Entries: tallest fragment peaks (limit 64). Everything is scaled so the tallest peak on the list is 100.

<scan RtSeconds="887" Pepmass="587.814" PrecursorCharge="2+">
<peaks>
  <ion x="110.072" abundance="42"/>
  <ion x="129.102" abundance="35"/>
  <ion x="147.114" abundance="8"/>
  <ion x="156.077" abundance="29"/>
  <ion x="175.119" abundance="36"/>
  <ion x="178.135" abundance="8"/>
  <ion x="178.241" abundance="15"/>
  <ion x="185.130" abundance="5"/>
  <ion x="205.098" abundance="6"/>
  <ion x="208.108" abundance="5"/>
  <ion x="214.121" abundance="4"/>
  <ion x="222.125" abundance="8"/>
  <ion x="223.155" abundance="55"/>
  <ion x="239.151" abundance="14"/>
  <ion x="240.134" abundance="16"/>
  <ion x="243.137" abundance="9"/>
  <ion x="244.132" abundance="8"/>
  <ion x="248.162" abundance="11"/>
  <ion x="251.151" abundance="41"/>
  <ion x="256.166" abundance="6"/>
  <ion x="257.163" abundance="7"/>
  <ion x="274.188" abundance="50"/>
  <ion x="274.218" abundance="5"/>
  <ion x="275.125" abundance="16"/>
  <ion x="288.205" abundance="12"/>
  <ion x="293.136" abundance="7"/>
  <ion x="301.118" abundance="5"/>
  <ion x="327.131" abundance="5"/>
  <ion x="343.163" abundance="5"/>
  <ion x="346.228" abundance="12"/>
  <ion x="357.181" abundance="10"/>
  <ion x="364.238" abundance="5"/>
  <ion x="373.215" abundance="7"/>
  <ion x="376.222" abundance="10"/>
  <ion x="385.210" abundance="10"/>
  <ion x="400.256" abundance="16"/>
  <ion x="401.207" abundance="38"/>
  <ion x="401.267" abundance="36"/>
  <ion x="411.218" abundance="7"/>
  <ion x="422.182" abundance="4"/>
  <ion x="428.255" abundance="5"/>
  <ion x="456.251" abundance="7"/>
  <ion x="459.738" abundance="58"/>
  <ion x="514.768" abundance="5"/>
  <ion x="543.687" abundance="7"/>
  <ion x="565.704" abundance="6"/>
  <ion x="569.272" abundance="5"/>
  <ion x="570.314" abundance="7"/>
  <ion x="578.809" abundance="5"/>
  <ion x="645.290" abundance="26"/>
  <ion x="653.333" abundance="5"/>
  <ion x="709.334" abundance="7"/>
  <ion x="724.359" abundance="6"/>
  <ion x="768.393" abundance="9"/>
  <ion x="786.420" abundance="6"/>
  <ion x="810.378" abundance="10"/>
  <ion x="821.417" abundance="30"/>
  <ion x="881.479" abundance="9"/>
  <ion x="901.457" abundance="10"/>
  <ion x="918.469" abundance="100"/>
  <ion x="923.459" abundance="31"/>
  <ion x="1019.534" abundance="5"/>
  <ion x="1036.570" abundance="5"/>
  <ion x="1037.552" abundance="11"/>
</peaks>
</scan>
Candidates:
- KQPPATYDVR | 99%
Modifications: none | Molecular formula: C52H83N15O16 | Calculated monoisotopic mass: 1173.6142 Da | Explained intensity: 39% | Bonds covered: 7 of 9 | Neutral mass: 1173.613 Da | Stretches of unproven order: K1-Q2, T6-Y7
Matched peaks: 175.119 (y_1), 274.188 (y_2), 653.333 (y_5), 724.359 (y_6), 821.417 (y_7), 411.218 (y_7^2), 918.469 (y_8), 459.738 (y_8^2), 257.163 (b_2), 786.420 (b_7), 901.457 (b_8), 514.768 (y_9-H2O^2), 239.151 (b_2-H2O), 240.134 (b_2-NH3), 768.393 (b_7-H2O), 578.809 (prec-H2O^2), 645.290 (int PPATYD)

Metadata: This one is from Moorella thermoacetica ATCC 39073. Digestion protease: trypsin. Spectra were recorded on Orbitrap Fusion Lumos using HCD fragmentation.